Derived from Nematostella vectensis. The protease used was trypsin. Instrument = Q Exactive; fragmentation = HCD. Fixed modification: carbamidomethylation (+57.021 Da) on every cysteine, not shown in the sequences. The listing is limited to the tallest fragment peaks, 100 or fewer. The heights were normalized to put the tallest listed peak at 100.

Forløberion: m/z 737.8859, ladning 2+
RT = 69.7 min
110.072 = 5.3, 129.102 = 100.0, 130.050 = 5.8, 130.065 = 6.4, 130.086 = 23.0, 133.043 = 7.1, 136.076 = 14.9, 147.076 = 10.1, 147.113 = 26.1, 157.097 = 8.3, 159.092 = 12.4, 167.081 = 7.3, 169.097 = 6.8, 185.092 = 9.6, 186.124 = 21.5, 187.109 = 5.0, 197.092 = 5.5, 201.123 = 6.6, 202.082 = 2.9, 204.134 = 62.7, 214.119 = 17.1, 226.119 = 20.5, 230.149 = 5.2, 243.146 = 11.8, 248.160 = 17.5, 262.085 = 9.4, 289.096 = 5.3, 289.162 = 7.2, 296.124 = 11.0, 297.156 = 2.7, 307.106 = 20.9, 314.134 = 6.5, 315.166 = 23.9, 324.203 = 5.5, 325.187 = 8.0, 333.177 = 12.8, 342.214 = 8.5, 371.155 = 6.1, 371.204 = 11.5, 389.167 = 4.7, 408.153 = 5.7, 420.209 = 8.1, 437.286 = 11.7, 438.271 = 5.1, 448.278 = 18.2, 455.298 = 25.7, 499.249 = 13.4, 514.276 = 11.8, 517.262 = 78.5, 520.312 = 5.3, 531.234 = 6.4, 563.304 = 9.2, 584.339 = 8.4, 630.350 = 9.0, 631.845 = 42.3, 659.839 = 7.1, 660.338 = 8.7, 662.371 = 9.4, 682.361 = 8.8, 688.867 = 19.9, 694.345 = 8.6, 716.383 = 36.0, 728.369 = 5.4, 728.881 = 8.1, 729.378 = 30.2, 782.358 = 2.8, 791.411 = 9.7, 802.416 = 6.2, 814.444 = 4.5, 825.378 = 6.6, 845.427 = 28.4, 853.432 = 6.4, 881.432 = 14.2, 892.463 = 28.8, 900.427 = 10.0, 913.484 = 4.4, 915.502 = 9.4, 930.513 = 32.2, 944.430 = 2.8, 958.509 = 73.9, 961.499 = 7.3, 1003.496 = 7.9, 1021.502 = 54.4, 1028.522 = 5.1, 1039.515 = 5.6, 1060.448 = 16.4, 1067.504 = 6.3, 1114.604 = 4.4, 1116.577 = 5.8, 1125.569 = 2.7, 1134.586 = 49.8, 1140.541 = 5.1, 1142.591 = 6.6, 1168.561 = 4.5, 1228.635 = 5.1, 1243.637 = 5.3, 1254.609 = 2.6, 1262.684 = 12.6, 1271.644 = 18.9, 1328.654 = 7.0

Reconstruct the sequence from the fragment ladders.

The precursor is at m/z 737.8859, its charge is 2+, and its neutral mass is 1473.757 Da.

y ladder (C-terminus first), start = water + proton (19.018):
y1 147.113: +128.095 = K
y2 204.134: +57.021 = G
y3 333.177: +129.043 = E
y4 420.209: +87.032 = S
y5 517.262: +97.053 = P
y6 630.350: +113.088 = L/I
y? 961.499: +331.149 = a gap, left open
From the last y ion up to MH+: 513.27 = a gap, left open

b ions in order from the N-terminus, measured from a proton (1.007):
b? 157.097: +156.090 = a gap (could be R, or G + V, in either order)
b? 514.276: +357.179 = a gap, left open
b? 682.361: +168.085 = a gap (could be A + P, in either order)
b? 845.427: +163.066 = Y
b? 958.509: +113.082 = L/I
b? 1142.591: +184.082 = a gap (could be P + S, in either order)
b? 1271.644: +129.053 = E
b? 1328.654: +57.010 = G
MH+ less water exceeds the last b ion by 128.10, corresponding to K

Reading, N- to C-terminus: <gap 156.090><gap 357.179><gap 168.085>YLPSEGK (unresolved stretches are given as masses). Any L could be I.

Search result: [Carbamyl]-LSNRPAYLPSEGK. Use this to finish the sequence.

156.090: [Carbamyl]-L, 156.090 by calculation
357.179: SNR, 357.176 by calculation
168.085: PA, 168.090 by calculation
The peptide's calculated mass is 1473.758 Da.

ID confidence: 0.90
Peak labels: 129.102 [a1] | 517.262 [y5] | 958.509 [b8] | 204.134 [y2] | 930.513 [a8] | 729.378 [prec-17(2+)] | 845.427 [b7] | 147.113 [y1] | 315.166 [y3-18] | 130.086 [y1-17] | 186.124 [y2-18] | 226.119 [b2-18] | 1271.644 [b11] | 136.076 [immonium Y] | 499.249 [y5-18] | 333.177 [y3] | 514.276 [b4] | 296.124 [internal PSE-18] | 185.092 [internal PS] | 630.350 [y6] | 682.361 [b6] | 660.338 [y12(2+) isotope] | 157.097 [b1] | 420.209 [y4] | 728.881 [prec-18(2+)] | 167.081 [internal PS-18] | 961.499 [y9] | 659.839 [y12(2+)] | 1328.654 [b12] | 169.097 [internal PA] | 1142.591 [b10] | 314.134 [internal PSE] | 371.155 [internal PSEG] | 1243.637 [a11] | 187.109 [y2-17] | 1114.604 [a10] | 202.082 [internal SN] | 1125.569 [b10-17] | 1254.609 [b11-17]